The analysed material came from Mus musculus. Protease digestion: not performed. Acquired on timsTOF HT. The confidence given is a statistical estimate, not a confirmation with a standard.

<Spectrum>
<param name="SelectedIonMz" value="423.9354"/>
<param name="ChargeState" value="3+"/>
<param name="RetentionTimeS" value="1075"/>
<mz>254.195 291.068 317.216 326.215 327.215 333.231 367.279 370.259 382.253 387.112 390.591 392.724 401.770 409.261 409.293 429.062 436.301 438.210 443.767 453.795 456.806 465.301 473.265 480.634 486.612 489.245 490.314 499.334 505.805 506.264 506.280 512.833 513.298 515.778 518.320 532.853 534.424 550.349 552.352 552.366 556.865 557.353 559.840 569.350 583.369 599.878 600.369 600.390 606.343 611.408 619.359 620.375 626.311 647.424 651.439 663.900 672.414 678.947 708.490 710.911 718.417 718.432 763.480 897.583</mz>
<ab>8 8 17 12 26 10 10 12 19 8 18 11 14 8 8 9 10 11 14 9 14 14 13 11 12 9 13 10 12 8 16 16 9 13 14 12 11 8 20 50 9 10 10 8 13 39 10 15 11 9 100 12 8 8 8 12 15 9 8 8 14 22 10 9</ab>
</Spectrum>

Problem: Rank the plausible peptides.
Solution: AVRPKVLMRLS
Confidence in the match: almost certain

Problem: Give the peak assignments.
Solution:
ion	m/z
b6-H2O 2+	317.22
b6 2+	326.22
b3	327.22
y4-NH3	489.25
y4	506.28
y9 2+	550.35
b5	552.37
PKVLM internal	569.35
y10 2+	599.88
y5	619.36
b6	651.44
y6	718.43

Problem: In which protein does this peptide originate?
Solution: Large ribosomal subunit protein eL34 (Rpl34, Q9D1R9), residues 58 to 68.

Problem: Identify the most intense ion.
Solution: m/z 619.359 corresponds to y5, i.e. the last 5 residues (LMRLS), charge 1+.

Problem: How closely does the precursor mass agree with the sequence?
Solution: Error +7.3 ppm vs. calculated m/z 423.9323.